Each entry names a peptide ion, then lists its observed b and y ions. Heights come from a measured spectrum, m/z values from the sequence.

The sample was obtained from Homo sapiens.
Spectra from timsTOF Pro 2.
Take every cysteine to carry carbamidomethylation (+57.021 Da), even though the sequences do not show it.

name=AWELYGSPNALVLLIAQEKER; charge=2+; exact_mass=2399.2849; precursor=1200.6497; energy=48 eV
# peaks
387.166,14 b3
432.257,32 y3
500.250,75 b4
663.314,58 b5
689.358,62 y5
760.395,66 y6
807.367,15 b7
873.479,41 y7
904.420,100 b8
986.563,37 y8
1018.463,14 b9
1099.647,89 y9
1198.715,21 y10
1202.584,39 b11
1593.932,41 y14

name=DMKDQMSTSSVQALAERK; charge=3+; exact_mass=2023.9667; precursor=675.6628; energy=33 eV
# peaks
375.170,28 b3
408.240,41 y7^2
457.775,39 y8^2
490.197,38 b4
501.291,9 y9^2
503.294,58 y4
605.758,100 b11^2
616.378,35 y5
638.846,37 y12^2
669.787,50 b12^2
687.415,49 y6
704.367,42 y13^2
749.296,18 b6
768.396,9 y14^2
815.473,42 y7
889.957,38 y16^2
1001.574,10 y9
1088.606,31 y10
1522.688,20 b14

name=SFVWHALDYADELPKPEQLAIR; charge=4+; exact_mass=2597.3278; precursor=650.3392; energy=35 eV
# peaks
329.161,35 b5^2
472.324,81 y4
477.790,35 y8^2
526.317,39 y9^2
582.859,86 y10^2
600.383,17 y5
729.425,31 y6
826.478,100 y7
956.462,19 b8
971.518,33 y17^2
1051.626,75 y9
1119.526,14 b9

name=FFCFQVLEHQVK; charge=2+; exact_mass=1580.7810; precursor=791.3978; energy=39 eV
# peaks
246.181,17 y2
295.144,58 b2
374.240,8 y3
455.175,100 b3
511.299,40 y4
602.243,21 b4
640.341,8 y5
730.302,43 b5
753.425,82 y6
829.370,19 b6
852.494,37 y7
942.454,19 b7
980.552,43 y8
1071.497,17 b8
1127.621,43 y9
1208.556,21 b9
1287.651,52 y10
1336.614,7 b10
1435.683,20 b11

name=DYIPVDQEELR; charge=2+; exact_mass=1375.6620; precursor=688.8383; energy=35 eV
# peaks
279.098,25 b2
392.182,20 b3
674.347,48 y5
789.374,28 y6
888.442,11 y7
985.495,100 y8
1098.579,17 y9

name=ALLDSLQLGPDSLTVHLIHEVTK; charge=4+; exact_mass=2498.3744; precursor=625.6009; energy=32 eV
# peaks
347.229,30 y3
413.239,59 b4
476.271,13 y4
488.782,30 y8^2
500.271,51 b5
538.317,49 y9^2
588.840,31 y10^2
613.330,37 y5
613.356,95 b6
688.898,100 y12^2
726.414,13 y6
741.414,28 b7
794.938,46 y14^2
823.449,83 y15^2
976.557,39 y8
1075.626,16 y9
1289.758,12 y11
1645.891,35 y15

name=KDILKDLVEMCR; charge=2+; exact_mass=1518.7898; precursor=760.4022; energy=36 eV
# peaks
335.150,40 y2
357.213,54 b3
466.190,12 y3
470.297,52 b4
595.233,73 y4
598.392,60 b5
694.301,70 y5
713.419,57 b6
807.385,30 y6
826.503,11 b7
922.412,100 y7
925.572,62 b8
1050.507,26 y8
1054.614,12 b9
1163.591,45 y9
1276.675,12 y10
1345.685,39 b11
1391.702,13 y11

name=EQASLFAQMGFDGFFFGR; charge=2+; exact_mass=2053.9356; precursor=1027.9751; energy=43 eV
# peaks
232.140,82 y2
329.146,90 b3
379.209,18 y3
416.178,71 b4
526.277,77 y4
529.262,65 b5
676.330,73 b6
730.367,74 y6
747.367,44 b7
845.394,68 y7
875.426,50 b8
1006.466,35 b9
1049.484,100 y9
1180.524,89 y10
1308.583,68 y11
1379.620,63 y12
1382.604,55 b13
1526.688,73 y13
1529.673,16 b14